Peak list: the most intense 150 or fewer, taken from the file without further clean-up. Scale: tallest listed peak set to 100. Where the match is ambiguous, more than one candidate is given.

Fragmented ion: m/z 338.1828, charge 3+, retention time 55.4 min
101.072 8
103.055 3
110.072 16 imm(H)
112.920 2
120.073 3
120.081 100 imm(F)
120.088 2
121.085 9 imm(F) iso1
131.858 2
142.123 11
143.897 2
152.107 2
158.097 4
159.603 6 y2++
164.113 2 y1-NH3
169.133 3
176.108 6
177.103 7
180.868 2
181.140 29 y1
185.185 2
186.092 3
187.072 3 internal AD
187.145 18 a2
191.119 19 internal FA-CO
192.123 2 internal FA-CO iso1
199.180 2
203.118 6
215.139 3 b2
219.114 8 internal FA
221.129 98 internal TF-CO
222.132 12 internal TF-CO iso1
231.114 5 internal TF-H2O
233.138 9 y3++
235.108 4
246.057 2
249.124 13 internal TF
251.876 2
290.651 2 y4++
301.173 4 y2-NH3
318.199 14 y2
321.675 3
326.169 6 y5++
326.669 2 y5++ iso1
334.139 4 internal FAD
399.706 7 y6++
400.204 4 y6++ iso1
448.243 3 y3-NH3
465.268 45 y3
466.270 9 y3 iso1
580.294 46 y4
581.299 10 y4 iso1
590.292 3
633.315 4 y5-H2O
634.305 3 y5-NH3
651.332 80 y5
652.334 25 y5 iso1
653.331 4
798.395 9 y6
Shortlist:
- ITFADFHR(+6.02), probability 99%
Modified residues: a heavy SILAC label on R8
Chemical formula: C41[13C]6H67N13O12
Calculated mass: 1011.5233 Da
Explained intensity: 88%
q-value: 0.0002
From protein: Lysophosphatidylcholine acyltransferase 1 (LPCAT1, Q8NF37)
Residues: 471-478
Protein's organism: Homo sapiens
Stretches of unproven order: I1-T2

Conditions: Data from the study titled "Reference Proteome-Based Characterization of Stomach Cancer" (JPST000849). The biological source of the sample is Homo sapiens. Experimental condition: strain: SNU-16; material: cells; health: stomach cancer; fraction: fraction 6. Enzyme used for proteolysis: trypsin. Peptides were fragmented with HCD and the spectra were recorded on Q Exactive.